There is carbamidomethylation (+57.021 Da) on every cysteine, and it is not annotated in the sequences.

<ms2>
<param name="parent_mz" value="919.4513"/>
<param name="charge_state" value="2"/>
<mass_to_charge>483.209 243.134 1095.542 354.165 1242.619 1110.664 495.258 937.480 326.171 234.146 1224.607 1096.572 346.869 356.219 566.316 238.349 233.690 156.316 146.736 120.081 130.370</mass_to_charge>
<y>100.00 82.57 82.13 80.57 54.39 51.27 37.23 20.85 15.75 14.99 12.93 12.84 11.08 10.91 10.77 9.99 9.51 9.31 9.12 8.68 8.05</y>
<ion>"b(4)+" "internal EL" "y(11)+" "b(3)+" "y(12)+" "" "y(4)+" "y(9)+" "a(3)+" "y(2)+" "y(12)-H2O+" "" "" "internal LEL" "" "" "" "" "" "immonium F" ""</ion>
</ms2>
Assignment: (-17.03)-QELELFGTGNTGINFSK
Reliability: 90%
Molecular formula: C82H124N20O28
Matched intensity: 80%
Cleavages seen: 7 of 16
Precursor neutral mass: 1836.888 Da
Residues whose order the peaks leave open: Q1-L3, G7-T8, G9-I13, N14-F15, S16-K17

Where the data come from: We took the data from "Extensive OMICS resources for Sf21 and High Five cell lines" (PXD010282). The study's record names Spodoptera frugiperda and Trichoplusia ni. Sample conditions: strain: High Five; material: cells; extract: tryptic peptides, high pH reversed-phase prefractionated; method: MaxQuant Andromeda peak list, HCD FTMS. Digestion was done with trypsin. Charge deconvolution was applied to those fragments whose charge was readable.